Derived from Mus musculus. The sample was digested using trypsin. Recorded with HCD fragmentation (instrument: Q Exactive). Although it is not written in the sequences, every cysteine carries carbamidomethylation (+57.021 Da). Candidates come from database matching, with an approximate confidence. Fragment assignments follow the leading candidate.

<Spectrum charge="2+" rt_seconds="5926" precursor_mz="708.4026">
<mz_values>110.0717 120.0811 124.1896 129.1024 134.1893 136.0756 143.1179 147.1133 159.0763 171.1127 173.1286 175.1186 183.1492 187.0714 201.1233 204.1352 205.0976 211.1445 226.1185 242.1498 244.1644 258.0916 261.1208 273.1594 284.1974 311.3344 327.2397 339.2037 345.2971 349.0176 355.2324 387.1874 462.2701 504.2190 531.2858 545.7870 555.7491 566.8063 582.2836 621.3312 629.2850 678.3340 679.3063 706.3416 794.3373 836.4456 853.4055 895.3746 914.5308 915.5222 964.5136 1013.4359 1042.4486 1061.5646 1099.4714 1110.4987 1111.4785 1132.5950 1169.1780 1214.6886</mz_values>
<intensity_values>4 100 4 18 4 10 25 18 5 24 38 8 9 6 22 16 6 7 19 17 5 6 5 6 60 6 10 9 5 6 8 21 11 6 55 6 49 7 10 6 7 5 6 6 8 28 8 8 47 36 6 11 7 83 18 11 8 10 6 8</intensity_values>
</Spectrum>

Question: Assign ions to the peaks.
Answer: 129.1024 = y1-H2O; 136.0756 = imm Y; 143.1179 = a2; 147.1133 = y1; 171.1127 = b2; 204.1352 = y2; 242.1498 = int. GLA; 284.1974 = b3; 327.2397 = a4; 339.2037 = int. PQI; 355.2324 = b4; 462.2701 = y4-H2O; 531.2858 = y9^2+; 566.8063 = y10^2+; 706.3416 = y6-NH3; 836.4456 = y7; 964.5136 = y8; 1061.5646 = y9; 1132.5950 = y10

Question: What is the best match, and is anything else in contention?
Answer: LGLAPQIQDLYGK
Reliability: very strong, 99%

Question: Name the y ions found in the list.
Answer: y1, y2, y7, y8, y9 and y10.

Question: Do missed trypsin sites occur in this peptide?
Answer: No site was missed.